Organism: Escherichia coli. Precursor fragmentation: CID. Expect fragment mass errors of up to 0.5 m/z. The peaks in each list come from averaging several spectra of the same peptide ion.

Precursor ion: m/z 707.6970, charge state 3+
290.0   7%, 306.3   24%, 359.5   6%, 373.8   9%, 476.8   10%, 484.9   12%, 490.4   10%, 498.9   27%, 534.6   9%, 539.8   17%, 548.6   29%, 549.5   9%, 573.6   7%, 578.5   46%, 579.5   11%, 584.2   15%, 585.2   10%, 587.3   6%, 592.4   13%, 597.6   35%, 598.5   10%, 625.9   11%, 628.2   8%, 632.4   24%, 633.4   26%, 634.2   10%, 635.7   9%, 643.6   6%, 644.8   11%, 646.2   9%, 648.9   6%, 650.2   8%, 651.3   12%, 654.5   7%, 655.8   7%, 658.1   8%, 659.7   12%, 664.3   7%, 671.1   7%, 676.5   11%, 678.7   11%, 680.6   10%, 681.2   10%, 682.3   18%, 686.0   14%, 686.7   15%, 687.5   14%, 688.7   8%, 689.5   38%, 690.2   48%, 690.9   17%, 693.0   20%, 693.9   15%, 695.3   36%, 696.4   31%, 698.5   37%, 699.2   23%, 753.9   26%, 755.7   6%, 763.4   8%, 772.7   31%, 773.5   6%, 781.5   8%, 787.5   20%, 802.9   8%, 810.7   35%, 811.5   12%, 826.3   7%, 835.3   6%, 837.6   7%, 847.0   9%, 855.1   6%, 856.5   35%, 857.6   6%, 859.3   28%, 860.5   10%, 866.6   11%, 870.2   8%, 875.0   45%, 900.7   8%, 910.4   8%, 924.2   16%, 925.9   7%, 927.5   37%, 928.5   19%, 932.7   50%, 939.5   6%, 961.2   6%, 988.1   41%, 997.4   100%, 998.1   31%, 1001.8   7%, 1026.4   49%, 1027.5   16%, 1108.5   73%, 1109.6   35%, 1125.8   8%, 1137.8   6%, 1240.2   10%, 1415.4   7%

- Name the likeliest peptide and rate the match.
  KEDELPFHVVAYDFGAKR
Posterior probability: 99%

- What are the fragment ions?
  578.5 -> y5 | 290.0 -> y5^2+ | 856.5 -> y7 | 927.5 -> y8 | 1026.4 -> y9 | 1125.8 -> y10 | 753.9 -> y13^2+ | 810.7 -> y14^2+ | 932.7 -> y16^2+ | 997.4 -> y17^2+ | 859.3 -> b7 | 498.9 -> b8^2+ | 548.6 -> b9^2+ | 597.6 -> b10^2+ | 633.4 -> b11^2+ | 772.7 -> b13^2+ | 763.4 -> b13-H2O^2+ | 587.3 -> a5 | 579.5 -> y5 iso1 | 857.6 -> y7 iso1 | 928.5 -> y8 iso1 | 1027.5 -> y9 iso1

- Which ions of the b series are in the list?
  b7, b8, b9, b10, b11 and b13.